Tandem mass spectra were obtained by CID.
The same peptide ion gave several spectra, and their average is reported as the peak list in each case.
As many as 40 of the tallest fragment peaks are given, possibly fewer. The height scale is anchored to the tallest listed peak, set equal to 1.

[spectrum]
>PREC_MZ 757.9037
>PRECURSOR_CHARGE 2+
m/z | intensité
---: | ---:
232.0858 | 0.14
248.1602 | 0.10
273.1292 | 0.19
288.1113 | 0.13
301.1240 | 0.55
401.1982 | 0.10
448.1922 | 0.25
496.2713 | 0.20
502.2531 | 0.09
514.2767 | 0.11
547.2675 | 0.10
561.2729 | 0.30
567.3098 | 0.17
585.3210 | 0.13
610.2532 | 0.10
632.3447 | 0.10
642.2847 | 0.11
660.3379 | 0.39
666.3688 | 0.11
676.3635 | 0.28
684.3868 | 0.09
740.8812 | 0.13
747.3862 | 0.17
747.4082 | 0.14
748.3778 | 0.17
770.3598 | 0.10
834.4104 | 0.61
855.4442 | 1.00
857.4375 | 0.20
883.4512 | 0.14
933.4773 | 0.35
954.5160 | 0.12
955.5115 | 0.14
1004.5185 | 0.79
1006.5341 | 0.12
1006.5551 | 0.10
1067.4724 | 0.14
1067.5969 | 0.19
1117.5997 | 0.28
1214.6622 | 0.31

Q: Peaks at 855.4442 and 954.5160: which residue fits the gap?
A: The two peaks differ by 99.0718; this matches valine (V), residue mass 99.0684.

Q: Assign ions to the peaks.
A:
- 248.1602: y2
- 855.4442: y8
- 954.5160: y9
- 1067.5969: y10
- 1214.6622: y11
- 676.3635: y12²⁺
- 301.1240: b2
- 448.1922: b3
- 561.2729: b4
- 660.3379: b5
- 273.1292: a2
- 632.3447: a5

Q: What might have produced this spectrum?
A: YHFIVPELGPNTK
Probability correct: 0.99